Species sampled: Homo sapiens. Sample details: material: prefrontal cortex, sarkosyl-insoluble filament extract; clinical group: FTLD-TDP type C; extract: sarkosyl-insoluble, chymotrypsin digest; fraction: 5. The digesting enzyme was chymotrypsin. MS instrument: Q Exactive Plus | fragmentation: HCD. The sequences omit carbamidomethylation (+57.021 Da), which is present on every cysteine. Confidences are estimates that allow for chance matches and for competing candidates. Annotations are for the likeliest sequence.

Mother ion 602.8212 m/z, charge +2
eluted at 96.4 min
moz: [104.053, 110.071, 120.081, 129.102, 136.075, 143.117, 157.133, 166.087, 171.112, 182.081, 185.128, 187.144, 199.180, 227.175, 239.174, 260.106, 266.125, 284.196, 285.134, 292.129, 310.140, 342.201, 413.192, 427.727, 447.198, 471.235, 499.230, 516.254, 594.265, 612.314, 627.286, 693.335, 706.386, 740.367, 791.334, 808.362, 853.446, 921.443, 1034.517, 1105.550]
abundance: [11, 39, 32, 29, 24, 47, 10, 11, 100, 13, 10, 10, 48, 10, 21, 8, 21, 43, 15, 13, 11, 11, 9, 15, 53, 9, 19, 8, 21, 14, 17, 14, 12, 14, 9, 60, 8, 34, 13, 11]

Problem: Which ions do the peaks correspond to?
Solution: 110.071 [immonium H]; 120.081 [immonium F]; 136.075 [immonium Y]; 143.117 [a2]; 157.133 [internal AL-CO]; 171.112 [b2]; 182.081 [y1]; 185.128 [internal AL]; 199.180 [internal LI-CO]; 227.175 [internal LI]; 266.125 [internal HQ]; 284.196 [b3]; 285.134 [internal FH]; 292.129 [y2-H2O]; 310.140 [y2]; 342.201 [internal LID]; 413.192 [internal FHQ]; 447.198 [y3]; 499.230 [internal DVFH]; 594.265 [y4]; 693.335 [y5]; 791.334 [y6-NH3]; 808.362 [y6]; 921.443 [y7]; 1034.517 [y8]

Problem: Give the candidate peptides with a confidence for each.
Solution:
#1 VALIDVFHQY (0.99)

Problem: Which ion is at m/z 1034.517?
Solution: The peak at m/z 1034.517 is assigned to y8, which represents the last 8 residues (LIDVFHQY), charge 1+.

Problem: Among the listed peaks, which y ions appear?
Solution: y1, y2, y3, y4, y5, y6, y7 and y8.

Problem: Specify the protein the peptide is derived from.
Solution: Protein S100-B (S100B, P04271), residues 9 to 18.